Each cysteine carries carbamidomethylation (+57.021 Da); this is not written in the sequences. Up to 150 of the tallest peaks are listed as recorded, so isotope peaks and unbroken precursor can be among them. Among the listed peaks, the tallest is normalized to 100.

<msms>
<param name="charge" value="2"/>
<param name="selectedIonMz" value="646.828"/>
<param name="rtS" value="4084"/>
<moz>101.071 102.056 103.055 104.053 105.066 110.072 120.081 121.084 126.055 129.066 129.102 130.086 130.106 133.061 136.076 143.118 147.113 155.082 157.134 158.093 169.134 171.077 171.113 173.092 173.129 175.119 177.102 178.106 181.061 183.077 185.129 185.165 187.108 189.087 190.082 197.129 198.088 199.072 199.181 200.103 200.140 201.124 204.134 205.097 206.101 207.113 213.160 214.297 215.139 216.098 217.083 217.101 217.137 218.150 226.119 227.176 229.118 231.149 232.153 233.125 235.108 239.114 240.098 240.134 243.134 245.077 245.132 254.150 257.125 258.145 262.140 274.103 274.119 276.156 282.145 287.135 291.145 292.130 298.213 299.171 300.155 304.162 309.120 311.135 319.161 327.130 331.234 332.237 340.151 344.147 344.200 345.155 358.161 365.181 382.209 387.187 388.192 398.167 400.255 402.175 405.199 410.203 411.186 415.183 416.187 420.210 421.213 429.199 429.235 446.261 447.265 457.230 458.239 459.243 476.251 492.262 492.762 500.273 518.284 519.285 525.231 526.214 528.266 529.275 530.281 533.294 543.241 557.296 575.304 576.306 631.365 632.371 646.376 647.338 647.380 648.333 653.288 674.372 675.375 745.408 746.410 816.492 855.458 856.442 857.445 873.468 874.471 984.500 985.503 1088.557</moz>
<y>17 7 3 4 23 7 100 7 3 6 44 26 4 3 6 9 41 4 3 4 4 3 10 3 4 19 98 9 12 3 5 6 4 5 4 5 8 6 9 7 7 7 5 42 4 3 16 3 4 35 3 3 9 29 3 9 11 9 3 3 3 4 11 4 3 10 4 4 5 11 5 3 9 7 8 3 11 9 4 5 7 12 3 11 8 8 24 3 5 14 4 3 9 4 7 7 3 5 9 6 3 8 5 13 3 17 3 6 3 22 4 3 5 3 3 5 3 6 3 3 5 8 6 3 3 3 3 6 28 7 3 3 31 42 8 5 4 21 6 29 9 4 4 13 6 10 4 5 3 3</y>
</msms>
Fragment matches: 147.113: y1, 218.150: y2, 331.234: y3, 446.261: y4, 575.304: y5, 674.372: y6, 745.408: y7, 873.468: y8, 1088.557: y10, 205.097: b2, 292.130: b3, 129.102: y1-H2O, 130.086: y1-NH3, 200.140: y2-H2O, 201.124: y2-NH3, 429.235: y4-NH3, 557.296: y5-H2O, 855.458: y8-H2O, 856.442: y8-NH3, 984.500: y9-NH3, 492.262: y9-H2O++, 274.119: b3-H2O, 402.175: b4-H2O, 177.102: a2, 143.118: internal AV-CO, 157.134: internal LA-CO, 171.113: internal AV, 185.129: internal LA, 198.088: internal SQ-H2O, 200.103: internal QA, 207.113: internal FS-CO, 216.098: internal SQ, 217.083: internal ED-CO, 229.118: internal VE, 235.108: internal FS, 245.077: internal ED, 257.125: internal QQ, 282.145: internal AVE-H2O, 299.171: internal QAV, 300.155: internal AVE, 340.151: internal EDL-H2O, 344.147: internal VED, 358.161: internal EDL, 415.183: internal AVED, 429.199: internal EDLA, 457.230: internal VEDL, 101.071: Imm-Q, 102.056: Imm-E, 120.081: Imm-F, 121.084: Imm-F isotope, 130.106: y1-H2O isotope, 178.106: a2 isotope, 206.101: b2 isotope, 217.101: internal SQ isotope, 332.237: y3 isotope, 416.187: internal AVED isotope, 447.265: y4 isotope, 492.762: y9-H2O++ isotope, 576.306: y5 isotope, 675.375: y6 isotope, 746.410: y7 isotope, 857.445: y8-NH3 isotope, 874.471: y8 isotope, 985.503: y9-NH3 isotope
Putative IDs:
1. GFSQQAVEDLAK - 0.99
Molecular formula: C56H89N15O20
Matched intensity: 61%
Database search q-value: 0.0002
Organism: Staphylococcus aureus

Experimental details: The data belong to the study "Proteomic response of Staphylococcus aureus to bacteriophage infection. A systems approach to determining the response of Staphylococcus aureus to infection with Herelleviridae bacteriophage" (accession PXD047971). Sample species: Staphylococcus aureus. Enzyme used for proteolysis: trypsin. Instrument of acquisition: Q Exactive HF.